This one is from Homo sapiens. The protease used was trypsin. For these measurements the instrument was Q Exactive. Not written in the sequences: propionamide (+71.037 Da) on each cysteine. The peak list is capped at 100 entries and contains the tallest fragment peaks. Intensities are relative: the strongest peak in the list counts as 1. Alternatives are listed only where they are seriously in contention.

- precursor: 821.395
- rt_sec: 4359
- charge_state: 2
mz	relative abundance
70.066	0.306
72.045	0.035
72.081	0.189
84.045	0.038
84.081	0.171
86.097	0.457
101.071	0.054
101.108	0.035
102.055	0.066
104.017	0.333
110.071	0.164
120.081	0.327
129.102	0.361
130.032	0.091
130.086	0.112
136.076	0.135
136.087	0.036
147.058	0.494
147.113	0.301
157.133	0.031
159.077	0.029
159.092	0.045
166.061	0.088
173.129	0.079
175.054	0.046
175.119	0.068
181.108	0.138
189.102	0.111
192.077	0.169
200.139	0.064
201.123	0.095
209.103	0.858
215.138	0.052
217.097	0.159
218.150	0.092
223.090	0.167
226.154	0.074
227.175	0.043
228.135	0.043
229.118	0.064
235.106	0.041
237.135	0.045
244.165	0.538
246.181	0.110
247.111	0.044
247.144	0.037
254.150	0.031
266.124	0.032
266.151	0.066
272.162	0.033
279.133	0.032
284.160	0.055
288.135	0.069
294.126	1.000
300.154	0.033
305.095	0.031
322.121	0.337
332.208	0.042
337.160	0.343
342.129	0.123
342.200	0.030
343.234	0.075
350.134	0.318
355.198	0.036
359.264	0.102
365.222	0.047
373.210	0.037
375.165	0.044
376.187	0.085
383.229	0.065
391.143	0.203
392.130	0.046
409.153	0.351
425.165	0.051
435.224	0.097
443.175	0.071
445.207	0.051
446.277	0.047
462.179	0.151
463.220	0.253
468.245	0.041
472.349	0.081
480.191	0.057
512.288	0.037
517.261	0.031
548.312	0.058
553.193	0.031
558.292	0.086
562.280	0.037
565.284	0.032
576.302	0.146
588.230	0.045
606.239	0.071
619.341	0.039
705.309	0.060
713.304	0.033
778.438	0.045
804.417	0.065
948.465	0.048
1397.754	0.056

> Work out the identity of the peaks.
y1: 147.113
y2: 244.165
y3: 343.234
y8: 948.465
b2: 322.121
b3: 409.153
b4: 480.191
y1-H2O: 129.102
y1-NH3: 130.086
y2-H2O: 226.154
b3-H2O: 391.143
b4-H2O: 462.179
a1: 147.058
a2: 294.126
internal SA: 159.077
internal LT: 215.138
internal FS-H2O: 217.097
internal FS: 235.106
internal SAL-H2O: 254.150
internal SAL: 272.162
internal PDE: 342.129
internal SALT: 373.210
internal ALTP: 383.229
internal TPDE: 443.175
internal PDETY: 606.239
internal PDETYV: 705.309
immonium P: 70.066
immonium V: 72.081
immonium E-H2O: 84.045
immonium K-NH3: 84.081
immonium L/I: 86.097
immonium K: 101.108
immonium E: 102.055
immonium F: 120.081
immonium Y: 136.076

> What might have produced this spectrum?
CFSALTPDETYVPK
Match confidence: 0.99

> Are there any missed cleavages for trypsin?
Count: 0.

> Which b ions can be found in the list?
b2, b3 and b4.